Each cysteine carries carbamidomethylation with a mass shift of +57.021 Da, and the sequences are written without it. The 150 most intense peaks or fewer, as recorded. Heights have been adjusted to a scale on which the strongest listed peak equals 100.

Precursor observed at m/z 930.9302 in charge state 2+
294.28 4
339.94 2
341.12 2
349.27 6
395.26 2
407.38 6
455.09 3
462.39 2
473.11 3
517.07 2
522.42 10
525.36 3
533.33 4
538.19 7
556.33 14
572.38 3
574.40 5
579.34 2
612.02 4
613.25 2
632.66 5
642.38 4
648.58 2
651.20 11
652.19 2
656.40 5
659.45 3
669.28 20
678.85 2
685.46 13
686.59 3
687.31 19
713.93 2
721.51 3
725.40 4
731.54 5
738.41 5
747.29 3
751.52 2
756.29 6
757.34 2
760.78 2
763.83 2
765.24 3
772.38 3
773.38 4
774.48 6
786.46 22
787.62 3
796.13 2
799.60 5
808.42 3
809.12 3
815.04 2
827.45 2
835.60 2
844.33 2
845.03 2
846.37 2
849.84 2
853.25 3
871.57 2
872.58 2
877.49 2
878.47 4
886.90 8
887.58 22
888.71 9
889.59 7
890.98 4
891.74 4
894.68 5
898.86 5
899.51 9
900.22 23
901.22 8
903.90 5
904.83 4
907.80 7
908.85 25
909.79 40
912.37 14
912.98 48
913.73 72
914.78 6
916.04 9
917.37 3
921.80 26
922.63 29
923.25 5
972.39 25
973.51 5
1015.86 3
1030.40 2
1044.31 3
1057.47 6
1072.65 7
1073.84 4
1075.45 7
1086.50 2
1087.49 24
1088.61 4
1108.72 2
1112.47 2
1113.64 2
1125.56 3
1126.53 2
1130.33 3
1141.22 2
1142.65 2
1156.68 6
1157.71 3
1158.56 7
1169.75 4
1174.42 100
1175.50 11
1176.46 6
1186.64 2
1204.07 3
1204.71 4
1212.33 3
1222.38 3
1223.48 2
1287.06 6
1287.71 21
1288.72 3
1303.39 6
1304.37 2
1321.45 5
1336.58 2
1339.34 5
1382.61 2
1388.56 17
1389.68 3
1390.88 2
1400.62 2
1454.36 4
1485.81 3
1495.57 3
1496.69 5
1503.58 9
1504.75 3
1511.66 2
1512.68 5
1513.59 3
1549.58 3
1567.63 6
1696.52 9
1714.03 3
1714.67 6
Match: EDLDTLSDWTYDLFK
Probability correct: 99%
Intensity explained: 38%
Bond coverage: 11 of 14
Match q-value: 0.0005
Protein: A-factor-processing enzyme (STE23, Q06010)
Location: 272-286
Marked peaks: 294.28 (y2) | 407.38 (y3) | 522.42 (y4) | 685.46 (y5) | 786.46 (y6) | 972.39 (y7) | 1087.49 (y8) | 1174.42 (y9) | 1287.71 (y10) | 1388.56 (y11) | 1503.58 (y12) | 473.11 (b4) | 687.31 (b6) | 774.48 (b7) | 1075.45 (b9) | 1567.63 (b13) | 455.09 (b4-H2O) | 556.33 (b5-H2O) | 669.28 (b6-H2O) | 756.29 (b7-H2O) | 1057.47 (b9-H2O) | 1158.56 (b10-H2O) | 1321.45 (b11-H2O) | 1549.58 (b13-H2O) | 921.80 (prec-H2O(2+)) | 686.59 (y5 M+1) | 757.34 (b7-H2O M+1) | 787.62 (y6 M+1) | 973.51 (y7 M+1) | 1088.61 (y8 M+1) | 1175.50 (y9 M+1) | 1288.72 (y10 M+1) | 1389.68 (y11 M+1) | 1504.75 (y12 M+1)

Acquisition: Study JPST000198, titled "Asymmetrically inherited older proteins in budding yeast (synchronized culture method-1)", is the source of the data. Taxon: Saccharomyces cerevisiae. Conditions of this sample: material: daughter cells; treatment: alpha-factor synchronization; time: one cell cycle after G1 release; fraction: fraction 1. The peptides result from digestion with trypsin. Instrument for these spectra: LTQ Orbitrap. Low-resolution MS/MS; allow 0.5 m/z on fragment masses.